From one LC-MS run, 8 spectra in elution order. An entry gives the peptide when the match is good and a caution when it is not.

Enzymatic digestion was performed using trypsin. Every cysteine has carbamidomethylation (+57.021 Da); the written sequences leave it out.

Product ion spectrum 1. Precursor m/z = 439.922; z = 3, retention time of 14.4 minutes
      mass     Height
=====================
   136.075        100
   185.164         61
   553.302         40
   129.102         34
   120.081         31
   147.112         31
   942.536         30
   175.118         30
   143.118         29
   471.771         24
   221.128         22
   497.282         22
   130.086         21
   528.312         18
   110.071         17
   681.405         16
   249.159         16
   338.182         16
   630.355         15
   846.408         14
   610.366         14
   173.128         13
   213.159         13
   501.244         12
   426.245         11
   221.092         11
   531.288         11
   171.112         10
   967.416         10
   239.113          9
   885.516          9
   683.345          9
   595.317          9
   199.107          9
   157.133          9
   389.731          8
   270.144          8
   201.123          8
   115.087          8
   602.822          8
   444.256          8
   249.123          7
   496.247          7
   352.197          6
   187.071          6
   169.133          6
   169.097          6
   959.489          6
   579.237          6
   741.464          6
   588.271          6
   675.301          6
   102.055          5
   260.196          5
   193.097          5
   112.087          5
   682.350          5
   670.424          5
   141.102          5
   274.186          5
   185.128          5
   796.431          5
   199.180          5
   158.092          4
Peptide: VLYGGSAK[Methyl]PGNIK
Confidence: 0.90
Also possible: none found
PTMs: methylation on K8
Elemental formula: C60H100N16O17
Monoisotopic mass: 1316.7452 Da
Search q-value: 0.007
Fragment matches: 136.075 is imm. Y; 185.164 is a2; 553.302 is y11++; 129.102 is y1-H2O; 147.112 is y1; 942.536 is y10; 471.771 is y10++; 130.086 is y1-NH3; 528.312 is y5; 213.159 is b2; 221.092 is internal YG; 885.516 is y9; 444.256 is b9++; 741.464 is y7; 260.196 is y2; 193.097 is internal YG-CO; 670.424 is y6

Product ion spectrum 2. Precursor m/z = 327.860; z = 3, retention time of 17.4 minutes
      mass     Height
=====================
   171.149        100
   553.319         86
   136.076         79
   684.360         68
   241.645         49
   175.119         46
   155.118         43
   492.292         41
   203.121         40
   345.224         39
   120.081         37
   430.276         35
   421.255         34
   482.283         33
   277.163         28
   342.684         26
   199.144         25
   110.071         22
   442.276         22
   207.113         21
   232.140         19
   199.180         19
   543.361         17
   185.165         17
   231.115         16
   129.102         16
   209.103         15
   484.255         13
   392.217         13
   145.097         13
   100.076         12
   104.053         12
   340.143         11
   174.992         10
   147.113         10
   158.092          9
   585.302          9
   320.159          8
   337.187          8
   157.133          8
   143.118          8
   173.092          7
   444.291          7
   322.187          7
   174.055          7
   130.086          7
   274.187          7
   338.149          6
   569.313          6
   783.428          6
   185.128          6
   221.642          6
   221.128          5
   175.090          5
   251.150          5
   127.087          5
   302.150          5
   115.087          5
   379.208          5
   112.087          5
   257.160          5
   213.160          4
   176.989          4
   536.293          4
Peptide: VVVMAHLGR
Confidence: 0.99
Also possible: none found
PTMs: none
Elemental formula: C43H76N14O10S
Monoisotopic mass: 980.5590 Da
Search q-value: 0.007
Fragment matches: 171.149 is a2; 553.319 is y5; 684.360 is y6; 241.645 is y4++; 175.119 is y1; 203.121 is internal VM-CO; 345.224 is y3; 482.283 is y4; 277.163 is y5++; 342.684 is y6++; 199.144 is b2; 110.071 is imm. H; 232.140 is y2; 231.115 is internal VM; 209.103 is internal AH; 392.217 is y7++; 104.053 is imm. M; 340.143 is internal MAH; 158.092 is y1-NH3; 322.187 is precursor-NH3+++; 783.428 is y7; 251.150 is internal HL; 302.150 is internal VMA; 379.208 is internal AHLG; 112.087 is imm. R-NH3; 536.293 is y5-NH3

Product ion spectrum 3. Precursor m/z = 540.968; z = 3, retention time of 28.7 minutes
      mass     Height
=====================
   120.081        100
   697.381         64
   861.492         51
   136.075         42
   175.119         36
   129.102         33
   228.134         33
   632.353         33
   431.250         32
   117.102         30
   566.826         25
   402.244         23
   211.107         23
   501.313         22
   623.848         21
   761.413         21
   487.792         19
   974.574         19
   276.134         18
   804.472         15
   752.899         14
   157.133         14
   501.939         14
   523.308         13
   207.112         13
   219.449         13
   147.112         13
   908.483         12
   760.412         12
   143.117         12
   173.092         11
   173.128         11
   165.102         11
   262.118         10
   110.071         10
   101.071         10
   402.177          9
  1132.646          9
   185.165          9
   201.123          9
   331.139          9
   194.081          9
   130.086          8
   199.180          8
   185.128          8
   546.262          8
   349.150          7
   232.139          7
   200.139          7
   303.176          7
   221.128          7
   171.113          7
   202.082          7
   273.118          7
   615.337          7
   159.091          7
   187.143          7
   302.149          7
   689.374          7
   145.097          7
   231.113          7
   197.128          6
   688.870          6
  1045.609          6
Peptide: VQFNSAIGPYK[Methyl]GGLR
Confidence: 0.85
Also possible: none of these (0.15)
PTMs: methylation on K11
Elemental formula: C74H117N21O20
Monoisotopic mass: 1619.8784 Da
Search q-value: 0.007
Fragment matches: 120.081 is imm. F; 697.381 is y13++; 861.492 is y8; 136.075 is imm. Y; 175.119 is y1; 228.134 is b2; 431.250 is y8++; 566.826 is y11++; 402.244 is y4; 211.107 is b2-NH3; 623.848 is y12++; 761.413 is y14++; 487.792 is y9++; 974.574 is y9; 276.134 is internal QF; 804.472 is y7; 752.899 is y14-NH3++; 157.133 is internal AI-CO; 523.308 is y10++; 143.117 is internal IG-CO; 262.118 is internal FN; 101.071 is imm. Q; 1132.646 is y11; 331.139 is internal FNS-H2O; 185.128 is internal AI; 349.150 is internal FNS; 200.139 is a2; 171.113 is internal IG; 202.082 is internal NS; 273.118 is internal NSA; 615.337 is y12-NH3++; 689.374 is y13-NH3++ M+1; 688.870 is y13-NH3++; 1045.609 is y10

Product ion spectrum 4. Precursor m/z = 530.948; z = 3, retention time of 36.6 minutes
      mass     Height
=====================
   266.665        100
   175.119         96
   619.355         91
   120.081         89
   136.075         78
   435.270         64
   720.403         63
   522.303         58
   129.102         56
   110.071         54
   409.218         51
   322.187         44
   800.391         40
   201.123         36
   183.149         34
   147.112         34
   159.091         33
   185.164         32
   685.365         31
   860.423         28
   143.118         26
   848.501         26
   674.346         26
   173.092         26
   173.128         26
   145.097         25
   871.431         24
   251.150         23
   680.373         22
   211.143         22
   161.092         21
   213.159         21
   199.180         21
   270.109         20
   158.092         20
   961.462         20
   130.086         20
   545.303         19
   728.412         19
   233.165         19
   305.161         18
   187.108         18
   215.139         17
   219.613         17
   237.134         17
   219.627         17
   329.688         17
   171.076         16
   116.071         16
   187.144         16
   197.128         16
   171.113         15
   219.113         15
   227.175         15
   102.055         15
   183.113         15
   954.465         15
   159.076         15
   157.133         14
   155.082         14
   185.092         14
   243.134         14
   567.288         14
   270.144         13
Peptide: ATVHLYN[Deamidated]ATSPLFR
Confidence: 0.99
Also possible: none found
PTMs: deamidation on N7
Elemental formula: C73H111N19O21
Monoisotopic mass: 1589.8202 Da
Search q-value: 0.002
Fragment matches: 266.665 is y4++; 175.119 is y1; 619.355 is y5; 120.081 is imm. F; 136.075 is imm. Y; 435.270 is y3; 720.403 is y6; 522.303 is b5; 110.071 is imm. H; 409.218 is b4; 322.187 is y2; 800.391 is b7; 201.123 is internal TV; 183.149 is internal PL-CO; 685.365 is b6; 173.092 is b2; 173.128 is internal TV-CO; 145.097 is a2; 871.431 is b8; 251.150 is internal HL; 211.143 is internal PL; 158.092 is y1-NH3; 305.161 is y2-NH3; 237.134 is internal VH; 183.113 is internal TV-H2O; 954.465 is b9-H2O; 155.082 is b2-H2O; 185.092 is internal SP

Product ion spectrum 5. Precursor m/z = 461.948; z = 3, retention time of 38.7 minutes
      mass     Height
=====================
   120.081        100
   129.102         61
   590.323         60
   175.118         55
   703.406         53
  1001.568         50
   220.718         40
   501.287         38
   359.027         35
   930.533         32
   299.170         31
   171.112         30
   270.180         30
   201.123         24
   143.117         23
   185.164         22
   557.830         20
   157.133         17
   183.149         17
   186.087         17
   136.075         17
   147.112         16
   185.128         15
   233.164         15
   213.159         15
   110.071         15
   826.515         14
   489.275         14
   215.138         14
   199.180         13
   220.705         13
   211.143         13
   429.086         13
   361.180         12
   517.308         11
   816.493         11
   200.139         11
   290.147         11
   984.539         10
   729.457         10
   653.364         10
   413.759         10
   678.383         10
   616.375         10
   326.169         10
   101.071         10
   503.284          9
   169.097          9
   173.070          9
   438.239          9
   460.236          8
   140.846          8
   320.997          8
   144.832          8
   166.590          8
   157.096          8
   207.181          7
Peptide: LGVIANLLSK[Methyl]ADR
Confidence: 0.80
Also possible: none of these (0.20)
Fragment matches: 590.323 is y5; 175.118 is y1; 703.406 is y6; 1001.568 is y9; 501.287 is y9++; 930.533 is y8; 299.170 is internal IAN; 171.112 is b2; 270.180 is b3; 143.117 is a2; 557.830 is y10++; 361.180 is y3; 816.493 is y7; 290.147 is y2; 984.539 is y9-NH3

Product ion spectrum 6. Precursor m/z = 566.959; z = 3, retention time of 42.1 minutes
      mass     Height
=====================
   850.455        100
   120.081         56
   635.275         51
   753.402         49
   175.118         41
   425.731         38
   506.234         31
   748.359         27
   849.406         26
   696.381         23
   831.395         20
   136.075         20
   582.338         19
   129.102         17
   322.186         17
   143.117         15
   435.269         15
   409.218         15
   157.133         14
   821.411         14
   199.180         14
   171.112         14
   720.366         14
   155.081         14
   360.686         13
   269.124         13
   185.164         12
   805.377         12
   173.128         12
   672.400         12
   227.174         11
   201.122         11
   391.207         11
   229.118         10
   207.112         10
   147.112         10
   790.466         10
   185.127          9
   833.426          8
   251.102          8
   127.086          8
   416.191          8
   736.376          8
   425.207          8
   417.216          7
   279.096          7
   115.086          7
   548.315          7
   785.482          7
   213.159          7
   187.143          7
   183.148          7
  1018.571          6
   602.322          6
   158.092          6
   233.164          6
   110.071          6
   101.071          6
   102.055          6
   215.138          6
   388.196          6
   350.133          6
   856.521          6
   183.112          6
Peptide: SFRN[Deamidated]EITPGNFIFR
Confidence: 0.99
Also possible: none found
PTMs: deamidation on N4
Elemental formula: C78H115N21O22
Monoisotopic mass: 1697.8526 Da
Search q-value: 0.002
Fragment matches: 850.455 is y7; 120.081 is imm. F; 635.275 is b5; 753.402 is y6; 175.118 is y1; 425.731 is y7++; 506.234 is b4; 748.359 is b6; 849.406 is b7; 696.381 is y5; 831.395 is b7-H2O; 582.338 is y4; 322.186 is y2; 435.269 is y3; 821.411 is a7; 720.366 is a6; 155.081 is internal PG; 269.124 is internal PGN; 391.207 is b3; 207.112 is a2; 833.426 is y7-NH3; 127.086 is internal PG-CO; 416.191 is internal PGNF; 736.376 is y6-NH3; 425.207 is b7++; 417.216 is y7-NH3++; 187.143 is internal IT-CO; 158.092 is y1-NH3; 102.055 is imm. E; 215.138 is internal IT

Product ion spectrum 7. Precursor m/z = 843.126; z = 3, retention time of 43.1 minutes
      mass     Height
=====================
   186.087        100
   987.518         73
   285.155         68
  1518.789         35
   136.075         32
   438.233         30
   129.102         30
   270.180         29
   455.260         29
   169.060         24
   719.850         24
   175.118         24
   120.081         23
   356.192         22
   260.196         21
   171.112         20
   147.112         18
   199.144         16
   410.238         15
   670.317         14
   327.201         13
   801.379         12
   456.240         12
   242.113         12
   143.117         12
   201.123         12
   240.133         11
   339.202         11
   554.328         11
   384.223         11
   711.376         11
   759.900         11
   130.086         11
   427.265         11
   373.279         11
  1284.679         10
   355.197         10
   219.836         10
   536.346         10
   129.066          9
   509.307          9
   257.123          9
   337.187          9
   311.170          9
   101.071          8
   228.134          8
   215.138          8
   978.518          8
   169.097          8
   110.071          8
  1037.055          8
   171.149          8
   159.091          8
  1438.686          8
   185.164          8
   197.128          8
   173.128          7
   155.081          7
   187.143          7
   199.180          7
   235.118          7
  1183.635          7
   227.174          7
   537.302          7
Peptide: GQVVAVPGSITPHTN[Deamidated]FTGQVYILK
Confidence: 0.55
Also possible: GQVVAVPGSITPHTNFTGQ[Deamidated]VYILK (0.40)
Fragment matches (top candidate): 186.087 is b2; 987.518 is y18++; 285.155 is b3; 1518.789 is y13; 136.075 is imm. Y; 438.233 is b5-NH3; 129.102 is y1-H2O; 270.180 is internal VVA; 455.260 is b5; 169.060 is b2-NH3; 120.081 is imm. F; 260.196 is y2; 171.112 is internal VA; 147.112 is y1; 199.144 is internal VV; 327.201 is internal QVV; 242.113 is internal PGS; 143.117 is internal VA-CO; 201.123 is internal SI; 554.328 is b6; 384.223 is b4; 711.376 is y12++; 759.900 is y13++; 130.086 is y1-NH3; 427.265 is a5; 373.279 is y3; 1284.679 is y11; 355.197 is internal PGSI; 536.346 is y4; 101.071 is imm. Q; 228.134 is internal QV; 215.138 is internal IT; 978.518 is y18-H2O++; 110.071 is imm. H; 1037.055 is y19++; 171.149 is internal VV-CO; 197.128 is internal VP; 173.128 is internal SI-CO; 155.081 is internal PG; 187.143 is y3++; 199.180 is internal IL-CO; 235.118 is internal PH; 1183.635 is y10; 227.174 is internal IL; 537.302 is b6-NH3

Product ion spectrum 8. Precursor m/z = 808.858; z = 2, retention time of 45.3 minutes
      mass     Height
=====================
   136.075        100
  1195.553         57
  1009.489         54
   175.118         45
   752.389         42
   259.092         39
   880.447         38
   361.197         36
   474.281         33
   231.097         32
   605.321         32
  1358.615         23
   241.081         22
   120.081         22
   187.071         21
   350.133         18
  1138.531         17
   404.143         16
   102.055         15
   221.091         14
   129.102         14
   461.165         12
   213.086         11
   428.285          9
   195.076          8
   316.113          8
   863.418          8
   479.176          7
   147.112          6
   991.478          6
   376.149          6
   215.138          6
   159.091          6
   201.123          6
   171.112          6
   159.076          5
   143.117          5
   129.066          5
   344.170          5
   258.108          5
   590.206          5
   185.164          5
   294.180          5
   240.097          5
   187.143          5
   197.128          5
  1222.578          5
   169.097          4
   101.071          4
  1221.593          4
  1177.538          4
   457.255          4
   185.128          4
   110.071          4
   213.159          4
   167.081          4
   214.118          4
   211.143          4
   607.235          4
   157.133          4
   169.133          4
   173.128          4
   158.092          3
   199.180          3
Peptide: no confident match